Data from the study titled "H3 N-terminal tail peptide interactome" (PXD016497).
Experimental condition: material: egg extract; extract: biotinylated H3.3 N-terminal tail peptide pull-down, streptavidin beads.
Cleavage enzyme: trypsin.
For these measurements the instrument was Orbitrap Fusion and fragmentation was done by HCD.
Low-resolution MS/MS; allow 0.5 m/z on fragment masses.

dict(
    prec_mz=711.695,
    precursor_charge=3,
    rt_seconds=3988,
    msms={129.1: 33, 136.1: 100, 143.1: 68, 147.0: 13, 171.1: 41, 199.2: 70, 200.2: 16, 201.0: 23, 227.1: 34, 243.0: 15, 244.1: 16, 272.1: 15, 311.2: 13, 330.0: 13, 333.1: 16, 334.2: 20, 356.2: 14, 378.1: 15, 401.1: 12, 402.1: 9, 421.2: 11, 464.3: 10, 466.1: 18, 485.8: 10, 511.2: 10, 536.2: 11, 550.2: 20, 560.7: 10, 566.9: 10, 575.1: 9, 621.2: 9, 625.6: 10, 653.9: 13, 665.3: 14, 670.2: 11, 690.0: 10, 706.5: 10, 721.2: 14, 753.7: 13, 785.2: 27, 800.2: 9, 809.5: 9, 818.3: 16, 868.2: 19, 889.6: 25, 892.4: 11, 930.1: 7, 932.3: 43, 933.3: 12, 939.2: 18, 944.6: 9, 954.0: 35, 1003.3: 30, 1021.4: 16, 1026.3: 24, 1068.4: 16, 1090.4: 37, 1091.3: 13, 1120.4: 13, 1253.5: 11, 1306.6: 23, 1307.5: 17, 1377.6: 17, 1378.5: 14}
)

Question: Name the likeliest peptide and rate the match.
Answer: LLEAAEEAGEVENIEKFNK
Posterior probability: 99%
Alternatives: nothing close

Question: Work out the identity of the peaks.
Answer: 199.2 -> a2; 954.0 -> y17^2; 227.1 -> b2; 129.1 -> y1-18; 889.6 -> y16^2; 1306.6 -> y11; 1307.5 -> y11 isotope; 1377.6 -> y12; 333.1 -> y5^2; 244.1 -> y2-17; 1021.4 -> y8; 818.3 -> y14^2; 243.0 -> y2-18; 665.3 -> y5; 1378.5 -> y12 isotope; 356.2 -> b3; 753.7 -> y13^2; 147.0 -> y1; 1120.4 -> y9; 653.9 -> y11^2; 892.4 -> y7; 536.2 -> y4; 625.6 -> y10^2; 560.7 -> y9^2; 511.2 -> y8^2; 621.2 -> b12^2